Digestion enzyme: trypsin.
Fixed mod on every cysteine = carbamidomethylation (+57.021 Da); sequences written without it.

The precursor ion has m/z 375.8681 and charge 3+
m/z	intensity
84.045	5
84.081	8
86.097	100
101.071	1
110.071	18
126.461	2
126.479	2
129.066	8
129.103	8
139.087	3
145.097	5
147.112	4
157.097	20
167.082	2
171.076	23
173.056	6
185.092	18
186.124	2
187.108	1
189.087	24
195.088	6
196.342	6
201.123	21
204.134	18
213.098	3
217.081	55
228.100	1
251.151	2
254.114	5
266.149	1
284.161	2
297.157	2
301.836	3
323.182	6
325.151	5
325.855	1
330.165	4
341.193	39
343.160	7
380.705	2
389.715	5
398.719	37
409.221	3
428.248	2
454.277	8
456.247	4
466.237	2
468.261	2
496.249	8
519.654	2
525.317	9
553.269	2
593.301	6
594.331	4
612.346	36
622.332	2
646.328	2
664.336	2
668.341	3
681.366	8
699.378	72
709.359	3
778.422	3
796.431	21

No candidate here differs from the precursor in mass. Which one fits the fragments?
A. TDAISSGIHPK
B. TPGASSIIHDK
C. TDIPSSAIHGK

Selected: C, TDIPSSAIHGK.

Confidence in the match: 0.99
Peak assignments: imm(L/I) (86.097) | y7 (699.378) | b2 (217.081) | y3 (341.193) | y8^2 (398.719) | y6 (612.346) | a2 (189.087) | y8 (796.431) | int(PS-CO) (157.097) | imm(H) (110.071) | int(PS) (185.092) | y2 (204.134) | y5 (525.317) | y7-H2O (681.366) | y4 (454.277) | y1-H2O (129.103) | imm(K-NH3) (84.081) | int(PSSA) (343.160) | int(PSSAIH) (593.301) | y3-H2O (323.182) | int(HG) (195.088) | y8-H2O^2 (389.715) | y1 (147.112) | b3 (330.165) | int(PSSAI) (456.247) | y6-H2O (594.331) | int(SAIH) (409.221) | y8-H2O (778.422) | int(IH) (251.151) | int(PS-H2O) (167.082) | y2-H2O (186.124) | y8^3 (266.149) | y2-NH3 (187.108)